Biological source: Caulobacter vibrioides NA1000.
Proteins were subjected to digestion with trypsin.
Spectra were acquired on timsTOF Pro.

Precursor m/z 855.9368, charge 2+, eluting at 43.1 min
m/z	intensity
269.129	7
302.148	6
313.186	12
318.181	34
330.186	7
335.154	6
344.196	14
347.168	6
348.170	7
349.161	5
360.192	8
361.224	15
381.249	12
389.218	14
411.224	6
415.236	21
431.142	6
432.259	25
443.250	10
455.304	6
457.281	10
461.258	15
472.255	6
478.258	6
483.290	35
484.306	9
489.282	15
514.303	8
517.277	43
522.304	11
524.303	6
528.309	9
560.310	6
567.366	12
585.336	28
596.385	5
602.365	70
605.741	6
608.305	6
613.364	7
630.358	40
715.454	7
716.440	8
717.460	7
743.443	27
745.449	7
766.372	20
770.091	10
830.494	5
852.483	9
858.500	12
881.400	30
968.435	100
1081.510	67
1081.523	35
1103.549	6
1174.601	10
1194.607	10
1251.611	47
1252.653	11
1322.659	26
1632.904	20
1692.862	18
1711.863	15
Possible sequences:
1. FGLAAGLISDDEALYR (confidence 99%)
Error: -2.0 ppm
Matched intensity: 54%
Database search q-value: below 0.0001
From protein: N-succinylglutamate 5-semialdehyde dehydrogenase 1 (astD1, Q9AAL5)
Protein's organism: Caulobacter vibrioides
Measured neutral mass: 1709.859 Da
Order not fixed by the main ion series: F1-L3, D11-E12, A13-R16
Peak identities: 313.19 GLAA internal, 318.18 b3, 361.22 a4, 389.22 b4, 431.14 DDEA internal, 489.28 a6, 517.28 b6, 522.30 y4, 602.37 a7, 630.36 b7, 715.45 a8, 743.44 b8, 766.37 y6, 881.40 y7, 968.44 y8, 1081.51 y9, 1194.61 y10, 1251.61 y11, 1322.66 y12